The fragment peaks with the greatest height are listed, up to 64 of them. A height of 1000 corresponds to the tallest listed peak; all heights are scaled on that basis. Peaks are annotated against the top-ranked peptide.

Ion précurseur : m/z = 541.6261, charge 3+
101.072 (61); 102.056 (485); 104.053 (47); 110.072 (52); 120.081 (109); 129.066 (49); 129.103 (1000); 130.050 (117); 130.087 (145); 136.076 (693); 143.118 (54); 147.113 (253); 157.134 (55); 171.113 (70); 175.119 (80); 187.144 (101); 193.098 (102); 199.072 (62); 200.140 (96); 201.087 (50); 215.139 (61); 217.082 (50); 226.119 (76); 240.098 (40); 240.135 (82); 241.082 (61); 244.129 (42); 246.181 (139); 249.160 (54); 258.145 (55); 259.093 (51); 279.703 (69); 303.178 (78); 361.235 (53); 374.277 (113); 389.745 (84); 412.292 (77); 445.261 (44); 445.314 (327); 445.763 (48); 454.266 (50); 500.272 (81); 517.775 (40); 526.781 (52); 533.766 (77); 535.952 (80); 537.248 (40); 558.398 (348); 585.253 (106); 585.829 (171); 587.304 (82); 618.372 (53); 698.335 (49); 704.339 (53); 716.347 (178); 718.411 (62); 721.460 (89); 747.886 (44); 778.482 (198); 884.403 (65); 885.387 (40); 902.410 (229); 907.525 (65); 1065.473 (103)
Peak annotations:
* 147.113 = y1 +K
* 246.181 = y2 +V
* 374.277 = y3 +K
* 445.314 = y4 +A
* 558.398 = y5 +L
* 279.703 = y5^2
* 721.460 = y6 +Y
* 361.235 = y6^2
* 778.482 = y7 +G
* 389.745 = y7^2
* 907.525 = y8 +E
* 454.266 = y8^2
* 747.886 = y13^2
* 258.145 = b2 +KE
* 500.272 = b4 +EL
* 587.304 = b5 +S
* 716.347 = b6 +E
* 902.410 = b8 +EG
* 1065.473 = b9 +Y
* 129.103 = y1-H2O
* 130.087 = y1-NH3
* 445.261 = y8-H2O^2
* 240.135 = b2-H2O
* 698.335 = b6-H2O
* 884.403 = b8-H2O
* 885.387 = b8-NH3
* 535.952 = p-NH3^3
* 199.072 = int(SE-H2O)
* 200.140 = int(AK)
* 217.082 = int(SE)
* 241.082 = int(EE-H2O)
* 259.093 = int(EE)
* 412.292 = int(LAKV)
* 102.056 = immonium E
* 136.076 = immonium Y
* 445.763 = y8-H2O^2+i
ID: KEELSEEGYLAKVK (99%)
PTMs: none; Backbone bonds with an ion: 12 of 13; Protein: DNA (cytosine-5)-methyltransferase 1 (DNMT1, P26358); Position in protein: 70-83; Order not shown by the fragments: E3-L4

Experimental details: Derived from Homo sapiens. Experimental condition: strain: K562; material: cytoplasmic fraction; extract: total protein; method: nanoLC-MS/MS Q Exactive Plus, data-dependent. Proteins were proteolysed with trypsin. How were the ions fragmented? By HCD.